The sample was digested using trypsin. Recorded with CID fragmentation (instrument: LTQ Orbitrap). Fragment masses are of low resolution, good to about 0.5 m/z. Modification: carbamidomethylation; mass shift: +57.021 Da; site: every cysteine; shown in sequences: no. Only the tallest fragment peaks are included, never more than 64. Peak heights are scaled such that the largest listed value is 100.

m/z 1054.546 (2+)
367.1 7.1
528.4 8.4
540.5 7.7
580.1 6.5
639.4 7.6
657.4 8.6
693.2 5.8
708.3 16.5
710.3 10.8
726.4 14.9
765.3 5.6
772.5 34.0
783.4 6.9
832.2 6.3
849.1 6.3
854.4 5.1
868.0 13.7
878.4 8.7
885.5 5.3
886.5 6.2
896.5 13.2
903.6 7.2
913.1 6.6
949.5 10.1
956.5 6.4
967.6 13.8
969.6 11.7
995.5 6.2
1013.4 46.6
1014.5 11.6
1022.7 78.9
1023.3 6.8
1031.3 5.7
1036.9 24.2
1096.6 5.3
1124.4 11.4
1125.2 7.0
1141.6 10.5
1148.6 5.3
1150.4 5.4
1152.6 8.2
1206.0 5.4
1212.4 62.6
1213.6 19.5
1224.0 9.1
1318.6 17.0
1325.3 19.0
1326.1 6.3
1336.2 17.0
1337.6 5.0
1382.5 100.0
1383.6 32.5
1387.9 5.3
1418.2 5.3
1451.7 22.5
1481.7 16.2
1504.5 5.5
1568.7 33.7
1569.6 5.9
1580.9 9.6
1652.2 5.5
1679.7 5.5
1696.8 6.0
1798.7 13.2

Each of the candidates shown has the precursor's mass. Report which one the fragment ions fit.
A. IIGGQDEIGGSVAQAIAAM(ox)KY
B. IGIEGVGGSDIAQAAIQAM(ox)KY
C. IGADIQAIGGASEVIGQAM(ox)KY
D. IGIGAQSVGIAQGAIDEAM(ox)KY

D.

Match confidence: confident, 99%
Ion assignments: 1382.5 is y13+; 1212.4 is y11+; 1013.4 is y9+; 772.5 is y6+; 1568.7 is y15+; 1383.6 is y13+ M+1; 1451.7 is b16+; 1318.6 is b15-H2O+; 708.3 is b8-H2O+; 1481.7 is y14+; 726.4 is b8+; 967.6 is b11+; 896.5 is b10+; 1798.7 is b19+; 969.6 is y19++; 1014.5 is y9+ M+1; 1124.4 is y10-NH3+; 1141.6 is y10+; 949.5 is b11-H2O+; 1580.9 is b17+; 878.4 is b10-H2O+; 657.4 is y5+; 528.4 is y4+; 1152.6 is b13+; 540.5 is b6+; 639.4 is y5-H2O+; 783.4 is b9+; 913.1 is y18++; 956.5 is y8+; 849.1 is y16++; 995.5 is y9-H2O+; 1696.8 is y16+; 1569.6 is y15+ M+1; 765.3 is b9-H2O+; 1679.7 is y16-NH3+; 885.5 is y7+